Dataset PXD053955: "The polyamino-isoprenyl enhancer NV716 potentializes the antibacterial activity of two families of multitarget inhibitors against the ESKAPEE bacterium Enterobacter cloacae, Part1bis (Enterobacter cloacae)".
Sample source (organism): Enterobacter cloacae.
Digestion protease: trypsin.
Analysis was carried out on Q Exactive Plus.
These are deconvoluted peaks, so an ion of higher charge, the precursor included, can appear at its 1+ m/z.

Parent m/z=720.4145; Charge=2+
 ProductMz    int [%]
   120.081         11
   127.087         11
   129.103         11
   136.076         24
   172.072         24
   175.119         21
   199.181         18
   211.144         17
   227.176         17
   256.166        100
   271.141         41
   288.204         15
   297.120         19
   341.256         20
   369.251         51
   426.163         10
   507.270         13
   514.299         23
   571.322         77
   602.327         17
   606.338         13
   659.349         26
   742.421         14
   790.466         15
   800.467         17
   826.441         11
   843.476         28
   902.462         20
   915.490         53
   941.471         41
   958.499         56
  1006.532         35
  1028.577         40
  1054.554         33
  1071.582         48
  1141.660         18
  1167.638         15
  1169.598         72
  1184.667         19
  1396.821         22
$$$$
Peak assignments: 175.119 y1+ +R, 288.204 y2+ +I, 514.299 y4+ +PE, 571.322 y5+ +G, 742.421 y6+ +K(carb), 843.476 y7+ +T, 958.499 y8+ +D, 1071.582 y9+ +L, 1184.667 y10+ +L, 256.166 b3+ +AAI, 369.251 b4+ +L, 826.441 y7-NH3+, 941.471 y8-NH3+, 1054.554 y9-NH3+, 1167.638 y10-NH3+, 341.256 a4+, 199.181 int. IL-CO, 227.176 int. IL
Possible sequences:
1. AAILLDTK(carb)GPEIR (confidence 0.90)
Modified residues: carbamylation on K8; Molecular formula: C63H110N18O20; Theoretical neutral mass: 1438.8144 Da; Error: +0.0 ppm; Matched intensity: 53%; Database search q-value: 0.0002; Precursor neutral mass: 1438.814 Da